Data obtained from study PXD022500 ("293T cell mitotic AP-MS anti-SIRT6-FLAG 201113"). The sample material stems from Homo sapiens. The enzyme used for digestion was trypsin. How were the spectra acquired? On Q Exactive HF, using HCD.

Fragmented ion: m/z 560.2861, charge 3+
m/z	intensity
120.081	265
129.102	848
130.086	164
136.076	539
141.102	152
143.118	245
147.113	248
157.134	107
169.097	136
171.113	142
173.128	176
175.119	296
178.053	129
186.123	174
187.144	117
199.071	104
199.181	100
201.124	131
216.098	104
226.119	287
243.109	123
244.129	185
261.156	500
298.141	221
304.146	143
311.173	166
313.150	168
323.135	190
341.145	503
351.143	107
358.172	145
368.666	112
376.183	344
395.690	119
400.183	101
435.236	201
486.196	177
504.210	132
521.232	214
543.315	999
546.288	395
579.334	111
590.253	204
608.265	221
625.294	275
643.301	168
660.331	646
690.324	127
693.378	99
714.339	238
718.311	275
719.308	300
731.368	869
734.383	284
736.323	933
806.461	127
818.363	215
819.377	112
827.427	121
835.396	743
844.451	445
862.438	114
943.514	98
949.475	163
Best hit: [Carbamidomethyl]-DGKYSQVLANGLDNK
Estimated probability: 0.50
Other candidates: DGK[Carbamidomethyl]YSQVLANGLDNK, probability 0.15; D[Carbamidomethyl]GKYSQVLANGLDNK, probability 0.05; anything else, probability 0.30
Observed mass: 1677.836 Da
Annotation (best match):
736.323,b6
731.368,y7
129.102,y1-18
835.396,b7
660.331,y6
136.076,imm(Y)
341.145,b3-17
261.156,y2
844.451,y8
546.288,y5
376.183,y3
718.311,b6-18
147.113,y1
143.118,int GL-28
714.339,y7-17
608.265,b5
818.363,b7-17
521.232,b4
590.253,b5-18
244.129,y2-17
186.123,int GK
643.301,y6-17
130.086,y1-17
358.172,b3
171.113,int GL
504.210,b4-17
243.109,int ANG
827.427,y8-17
368.666,b6^2
216.098,int SQ
400.183,int NGLD
943.514,y9